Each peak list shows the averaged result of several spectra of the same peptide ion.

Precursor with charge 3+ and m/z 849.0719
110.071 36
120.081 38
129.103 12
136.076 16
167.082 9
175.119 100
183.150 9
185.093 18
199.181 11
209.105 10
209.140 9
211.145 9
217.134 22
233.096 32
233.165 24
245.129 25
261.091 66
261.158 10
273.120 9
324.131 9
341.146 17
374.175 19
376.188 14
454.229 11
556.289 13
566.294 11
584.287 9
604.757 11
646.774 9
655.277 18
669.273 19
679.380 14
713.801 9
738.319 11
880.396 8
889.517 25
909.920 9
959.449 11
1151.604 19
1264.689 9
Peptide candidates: {"LFDAHVVYEAENETPLLYIDR plus a potassium ion in place of a proton (+37.956 Da), site not determined": 0.90}
Marked peaks: 110.07 Imm-H | 120.08 Imm-F | 136.08 Imm-Y | 175.12 y1 | 183.15 internal PL-CO | 209.11 internal AH | 211.15 internal PL | 233.17 a2 | 261.16 b2 | 273.12 y2-NH3 | 324.13 internal DAH | 376.19 b3 | 556.29 a5 | 566.29 y4 | 584.29 b5 | 679.38 y5 | 713.80 b12^2 | 889.52 y7

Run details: Sample origin: Escherichia coli. Frag. method: HCD.